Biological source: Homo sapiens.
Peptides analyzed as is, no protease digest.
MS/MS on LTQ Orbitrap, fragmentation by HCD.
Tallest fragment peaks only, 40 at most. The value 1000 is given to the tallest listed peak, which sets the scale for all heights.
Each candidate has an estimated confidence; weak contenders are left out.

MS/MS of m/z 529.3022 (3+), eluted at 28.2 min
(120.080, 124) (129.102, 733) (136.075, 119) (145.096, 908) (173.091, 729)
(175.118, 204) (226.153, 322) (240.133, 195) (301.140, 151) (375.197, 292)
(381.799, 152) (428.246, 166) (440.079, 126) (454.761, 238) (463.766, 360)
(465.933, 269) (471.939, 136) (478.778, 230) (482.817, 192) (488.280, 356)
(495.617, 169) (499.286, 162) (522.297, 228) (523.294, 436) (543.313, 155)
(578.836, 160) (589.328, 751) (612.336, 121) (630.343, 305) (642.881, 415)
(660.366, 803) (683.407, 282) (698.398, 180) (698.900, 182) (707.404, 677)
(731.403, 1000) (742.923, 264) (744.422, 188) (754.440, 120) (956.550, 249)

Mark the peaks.
175.118	y1 +R
375.197	y3 +AE
488.280	y4 +L
589.328	y5 +T
660.366	y6 +A
731.403	y7 +A
956.550	y9 +PK
478.778	y9^2+
522.297	y10^2+ +S
578.836	y11^2+ +L
642.881	y12^2+ +K
707.404	y13^2+ +E
471.939	y13^3+
742.923	y14^2+ +A
495.617	y14^3+
173.091	b2 +TA
543.313	b5 +EKL
630.343	b6 +S
428.246	b8^2+ +PK
463.766	b9^2+ +A
499.286	b10^2+ +A
698.398	y13-H2O^2+
612.336	b6-H2O
454.761	b9-H2O^2+
145.096	a2
523.294	precursor-H2O^3+
226.153	internal PK
698.900	y13-H2O^2+ isotope

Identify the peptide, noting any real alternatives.
TAEKLSPKAATLAER
Posterior probability: 0.99